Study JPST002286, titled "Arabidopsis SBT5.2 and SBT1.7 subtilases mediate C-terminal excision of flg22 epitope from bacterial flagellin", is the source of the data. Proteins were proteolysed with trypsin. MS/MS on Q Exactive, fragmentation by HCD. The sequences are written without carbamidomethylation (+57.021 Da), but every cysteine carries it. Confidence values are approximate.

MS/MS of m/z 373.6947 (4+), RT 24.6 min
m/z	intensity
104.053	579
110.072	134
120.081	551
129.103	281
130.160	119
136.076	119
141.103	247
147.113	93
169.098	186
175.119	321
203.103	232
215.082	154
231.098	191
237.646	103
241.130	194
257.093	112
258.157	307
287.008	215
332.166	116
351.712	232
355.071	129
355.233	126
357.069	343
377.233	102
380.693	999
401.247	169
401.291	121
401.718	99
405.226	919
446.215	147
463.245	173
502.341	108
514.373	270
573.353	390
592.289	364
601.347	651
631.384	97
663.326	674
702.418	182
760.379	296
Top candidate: TRFPVMPAECKR - 99%
Modifications: only the fixed ones | Chemical formula: C64H106N20O17S2 | Bond coverage: 8 of 11 | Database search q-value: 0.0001 | Observed mass: 1490.750 Da
Identified fragments: 175.119 is y1; 463.245 is y3; 592.289 is y4; 663.326 is y5; 332.166 is y5++; 760.379 is y6; 380.693 is y6++; 446.215 is y7++; 258.157 is b2; 405.226 is b3; 601.347 is b5; 241.130 is b2-NH3; 377.233 is a3; 573.353 is a5; 141.103 is internal PA-CO; 169.098 is internal PA; 104.053 is M immonium; 120.081 is F immonium